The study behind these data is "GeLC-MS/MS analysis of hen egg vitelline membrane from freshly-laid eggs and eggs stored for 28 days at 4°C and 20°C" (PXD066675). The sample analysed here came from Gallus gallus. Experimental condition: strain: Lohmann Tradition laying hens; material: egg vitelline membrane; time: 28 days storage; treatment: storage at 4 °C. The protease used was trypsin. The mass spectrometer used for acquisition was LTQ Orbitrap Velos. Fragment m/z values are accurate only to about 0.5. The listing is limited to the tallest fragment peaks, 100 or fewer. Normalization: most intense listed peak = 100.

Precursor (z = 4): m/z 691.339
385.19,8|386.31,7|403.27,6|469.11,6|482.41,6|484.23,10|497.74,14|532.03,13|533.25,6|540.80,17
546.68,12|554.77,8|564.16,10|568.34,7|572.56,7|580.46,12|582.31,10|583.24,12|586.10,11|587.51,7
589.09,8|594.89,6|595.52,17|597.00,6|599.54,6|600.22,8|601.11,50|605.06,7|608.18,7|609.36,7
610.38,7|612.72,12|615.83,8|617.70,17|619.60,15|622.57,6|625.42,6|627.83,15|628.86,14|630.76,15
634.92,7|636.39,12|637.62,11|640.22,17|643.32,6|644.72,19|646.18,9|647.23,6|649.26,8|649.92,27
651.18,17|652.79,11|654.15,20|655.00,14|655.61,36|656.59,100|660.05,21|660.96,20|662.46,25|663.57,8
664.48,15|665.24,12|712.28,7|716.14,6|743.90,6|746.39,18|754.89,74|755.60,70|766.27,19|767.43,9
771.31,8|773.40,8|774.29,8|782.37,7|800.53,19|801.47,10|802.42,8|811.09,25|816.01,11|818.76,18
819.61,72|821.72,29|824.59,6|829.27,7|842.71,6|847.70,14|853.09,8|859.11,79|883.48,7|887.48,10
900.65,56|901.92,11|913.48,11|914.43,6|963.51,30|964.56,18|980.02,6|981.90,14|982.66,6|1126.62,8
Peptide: TSLGKVTLYYQQGC[Carbamidomethyl]TSALNC[Carbamidomethyl]GRER
P(correct): 90%
Chemical formula: C115H188N36O39S2 | Calculated mass: 2761.3276 Da | Intensity explained: 22% | Bond coverage: 6 of 23 | Source protein: HEP21 secreted LY6/PLAUR domain containing, MHCB region (HEP21, E6N1V2) | Location: 54-77 | Stretches of unproven order: T1-S2, L3-L8, Q12-G13, C14-R24
Fragment assignments: b6-18 = 568.34; b11^2 = 627.83; y11^2 = 662.46; y13^2 = 754.89; y6-18 = 773.40; b8 or b14^2 = 800.53; y22^3 = 859.11; y15^2 = 900.65; b9 = 963.51; b9+i = 964.56; y16^2 = 981.90; b10 = 1126.62